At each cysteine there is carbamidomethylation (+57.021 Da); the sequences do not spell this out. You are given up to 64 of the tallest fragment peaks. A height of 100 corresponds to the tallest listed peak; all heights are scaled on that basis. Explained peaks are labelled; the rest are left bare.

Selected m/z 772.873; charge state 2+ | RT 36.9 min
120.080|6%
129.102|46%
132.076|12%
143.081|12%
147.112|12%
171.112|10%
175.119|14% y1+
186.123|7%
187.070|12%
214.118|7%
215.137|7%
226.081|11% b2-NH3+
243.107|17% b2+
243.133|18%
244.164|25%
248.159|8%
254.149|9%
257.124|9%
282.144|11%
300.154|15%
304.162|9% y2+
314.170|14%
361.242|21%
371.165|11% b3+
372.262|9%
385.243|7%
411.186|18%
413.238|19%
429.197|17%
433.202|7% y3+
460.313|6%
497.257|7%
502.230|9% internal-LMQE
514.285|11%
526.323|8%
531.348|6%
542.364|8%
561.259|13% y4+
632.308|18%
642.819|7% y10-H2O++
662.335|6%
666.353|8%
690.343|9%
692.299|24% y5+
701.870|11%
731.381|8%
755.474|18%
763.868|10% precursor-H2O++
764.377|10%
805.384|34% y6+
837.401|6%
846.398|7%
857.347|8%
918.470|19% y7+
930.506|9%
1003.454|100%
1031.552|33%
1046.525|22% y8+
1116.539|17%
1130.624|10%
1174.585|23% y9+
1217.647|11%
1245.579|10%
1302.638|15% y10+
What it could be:
#1 NQQQQILMQEER, probability 0.90
Backbone bonds with an ion: 10 of 11
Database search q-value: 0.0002
Stretches of unproven order: N1-Q2
Looks chimeric with: AAANSVTDCIGLKPK, charge 2, m/z 772.91; its peaks: b2+ (143.081); y1+ (147.112); b3+ (214.118); y2+ (244.164); y3+ (372.262); y5+ (542.364); y8+ (930.506); y9+ (1031.552); y10+ (1130.624); y11+ (1217.647)

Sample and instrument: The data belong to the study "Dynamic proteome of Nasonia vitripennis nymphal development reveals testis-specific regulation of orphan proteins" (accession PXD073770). This one is from Nasonia vitripennis. Enzyme: trypsin. What were the spectra measured on? Q Exactive HF.